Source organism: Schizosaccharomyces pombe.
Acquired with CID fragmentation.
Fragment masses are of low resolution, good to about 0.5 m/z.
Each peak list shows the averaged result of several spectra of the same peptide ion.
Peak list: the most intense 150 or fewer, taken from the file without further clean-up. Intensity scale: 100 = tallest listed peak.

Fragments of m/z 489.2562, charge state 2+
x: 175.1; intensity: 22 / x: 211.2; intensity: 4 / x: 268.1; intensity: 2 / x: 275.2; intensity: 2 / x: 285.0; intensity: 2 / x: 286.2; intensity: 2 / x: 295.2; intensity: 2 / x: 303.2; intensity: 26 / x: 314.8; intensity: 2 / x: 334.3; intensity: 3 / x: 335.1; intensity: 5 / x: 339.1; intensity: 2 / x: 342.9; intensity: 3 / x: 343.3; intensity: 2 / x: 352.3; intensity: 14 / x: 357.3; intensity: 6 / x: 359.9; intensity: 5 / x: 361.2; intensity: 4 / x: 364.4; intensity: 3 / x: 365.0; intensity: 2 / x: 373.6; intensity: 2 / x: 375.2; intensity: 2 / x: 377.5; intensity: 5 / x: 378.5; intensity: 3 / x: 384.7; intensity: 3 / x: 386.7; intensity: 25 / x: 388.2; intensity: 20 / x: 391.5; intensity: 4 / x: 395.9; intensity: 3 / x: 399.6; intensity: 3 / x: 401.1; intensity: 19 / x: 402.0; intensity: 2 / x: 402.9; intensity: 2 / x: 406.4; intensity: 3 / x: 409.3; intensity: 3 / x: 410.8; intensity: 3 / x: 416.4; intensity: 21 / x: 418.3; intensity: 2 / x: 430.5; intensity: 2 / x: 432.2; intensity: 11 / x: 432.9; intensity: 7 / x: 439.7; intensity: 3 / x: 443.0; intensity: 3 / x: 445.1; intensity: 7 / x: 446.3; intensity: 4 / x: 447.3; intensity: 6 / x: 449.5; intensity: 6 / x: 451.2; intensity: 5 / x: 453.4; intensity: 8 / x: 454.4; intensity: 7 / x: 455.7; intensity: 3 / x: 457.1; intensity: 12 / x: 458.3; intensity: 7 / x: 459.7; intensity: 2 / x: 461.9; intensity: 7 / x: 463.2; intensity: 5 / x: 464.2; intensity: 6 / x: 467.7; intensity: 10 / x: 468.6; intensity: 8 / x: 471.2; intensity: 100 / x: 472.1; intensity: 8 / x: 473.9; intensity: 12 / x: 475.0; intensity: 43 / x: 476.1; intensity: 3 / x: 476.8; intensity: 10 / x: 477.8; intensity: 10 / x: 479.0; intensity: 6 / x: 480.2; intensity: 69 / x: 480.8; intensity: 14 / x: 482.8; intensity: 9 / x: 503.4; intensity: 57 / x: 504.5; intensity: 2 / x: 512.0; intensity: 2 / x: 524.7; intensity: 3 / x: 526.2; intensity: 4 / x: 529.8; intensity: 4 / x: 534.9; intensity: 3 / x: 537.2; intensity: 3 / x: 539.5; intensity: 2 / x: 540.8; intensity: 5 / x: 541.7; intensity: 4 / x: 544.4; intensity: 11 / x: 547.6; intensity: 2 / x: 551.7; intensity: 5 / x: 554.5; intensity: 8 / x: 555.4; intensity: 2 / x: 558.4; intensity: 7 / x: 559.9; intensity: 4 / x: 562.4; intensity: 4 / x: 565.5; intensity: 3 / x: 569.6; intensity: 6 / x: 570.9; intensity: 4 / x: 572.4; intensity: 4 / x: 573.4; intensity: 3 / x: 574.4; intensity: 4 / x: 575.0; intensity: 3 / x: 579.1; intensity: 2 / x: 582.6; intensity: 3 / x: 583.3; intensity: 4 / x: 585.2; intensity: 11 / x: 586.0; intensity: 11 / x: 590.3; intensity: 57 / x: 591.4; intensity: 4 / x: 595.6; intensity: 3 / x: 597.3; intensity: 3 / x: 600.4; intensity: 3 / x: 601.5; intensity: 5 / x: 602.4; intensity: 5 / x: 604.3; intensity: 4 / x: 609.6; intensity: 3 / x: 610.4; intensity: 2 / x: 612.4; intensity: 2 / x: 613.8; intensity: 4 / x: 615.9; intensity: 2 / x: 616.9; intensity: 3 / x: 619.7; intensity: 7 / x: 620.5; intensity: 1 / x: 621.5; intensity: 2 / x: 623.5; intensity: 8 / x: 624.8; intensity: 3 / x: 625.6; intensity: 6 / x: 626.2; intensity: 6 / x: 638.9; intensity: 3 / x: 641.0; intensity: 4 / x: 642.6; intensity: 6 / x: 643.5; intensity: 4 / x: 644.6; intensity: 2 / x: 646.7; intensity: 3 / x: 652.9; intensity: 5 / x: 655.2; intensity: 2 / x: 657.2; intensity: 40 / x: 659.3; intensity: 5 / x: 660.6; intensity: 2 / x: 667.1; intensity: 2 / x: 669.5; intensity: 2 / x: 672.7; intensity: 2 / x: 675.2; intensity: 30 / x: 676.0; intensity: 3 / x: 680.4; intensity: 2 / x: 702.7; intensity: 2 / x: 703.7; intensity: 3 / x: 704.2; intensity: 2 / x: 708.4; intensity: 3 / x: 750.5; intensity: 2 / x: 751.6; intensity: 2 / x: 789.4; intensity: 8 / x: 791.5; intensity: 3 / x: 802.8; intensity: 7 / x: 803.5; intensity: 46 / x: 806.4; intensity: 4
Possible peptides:
* Q[Gln->pyro-Glu]YLSSLQR (99%)
Modified residues: cyclisation to pyroglutamate on Q1
Monoisotopic mass: 976.4978 Da
Share of listed intensity explained: 37%
Backbone bonds with an ion: 6 of 7
Species: Schizosaccharomyces pombe
Order taken from the database: Q1-Y2
Annotation:
480.2	precursor-18(2+)
590.3	y5
503.4	y4
803.5	b7
475.0	b4
675.2	b6
303.2	y2
175.1	y1
416.4	y3
388.2	b3
352.3	y6(2+)
457.1	b4-18
544.4	b5-18
591.4	y5 13C
476.1	b4 13C
504.5	y4 13C